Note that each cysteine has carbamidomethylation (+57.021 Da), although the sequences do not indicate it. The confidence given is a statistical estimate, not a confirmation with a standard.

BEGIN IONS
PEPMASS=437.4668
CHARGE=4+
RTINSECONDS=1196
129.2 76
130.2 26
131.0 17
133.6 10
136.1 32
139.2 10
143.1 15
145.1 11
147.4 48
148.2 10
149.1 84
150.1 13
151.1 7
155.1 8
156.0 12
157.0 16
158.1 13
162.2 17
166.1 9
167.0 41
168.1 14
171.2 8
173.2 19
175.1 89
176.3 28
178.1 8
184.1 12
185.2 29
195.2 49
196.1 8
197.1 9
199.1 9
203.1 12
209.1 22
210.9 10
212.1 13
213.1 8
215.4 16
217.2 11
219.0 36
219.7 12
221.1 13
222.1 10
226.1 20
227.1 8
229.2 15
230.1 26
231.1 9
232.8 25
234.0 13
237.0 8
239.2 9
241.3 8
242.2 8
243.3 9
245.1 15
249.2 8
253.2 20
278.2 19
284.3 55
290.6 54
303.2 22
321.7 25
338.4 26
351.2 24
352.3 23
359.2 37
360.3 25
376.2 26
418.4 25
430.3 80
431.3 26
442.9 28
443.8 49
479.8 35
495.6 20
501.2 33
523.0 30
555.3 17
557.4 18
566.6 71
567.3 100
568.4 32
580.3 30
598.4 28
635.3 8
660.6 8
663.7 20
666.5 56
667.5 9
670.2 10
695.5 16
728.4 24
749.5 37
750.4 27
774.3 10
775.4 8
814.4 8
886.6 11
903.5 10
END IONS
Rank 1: GATQGHSGTHM(+15.99)VHAALR
Confidence: 0.99
Competing matches: none in contention
Modified residues: oxidation on M11
Precursor mass error: +0.1 ppm
Cleavages seen: 9 of 16
Protein match: Alanine--tRNA ligase (alaS, A0QWQ4)
Position in protein: 575-591
Stretches of unproven order: G1-A2, G5-H6, S7-M11, A15-L16
Peak labels:
175.1: y1
359.2: y3
430.3: y4
567.3: y5
284.3: y5^2
666.5: y6
598.4: y11^2
695.5: y13^2
129.2: b2
230.1: b3
212.1: b3-18
431.3: y4+i
568.4: y5+i
667.5: y6+i

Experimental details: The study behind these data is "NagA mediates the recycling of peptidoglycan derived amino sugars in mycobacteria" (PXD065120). The sample material stems from Mycolicibacterium smegmatis. Experimental condition: material: whole cells; medium: Middlebrook 7H9; time: mid-exponential phase (OD600 0.8); genotype: wild type. Digest: trypsin. Spectra were acquired on Orbitrap Fusion. Fragments were measured at unit resolution, so match them within 0.5 m/z.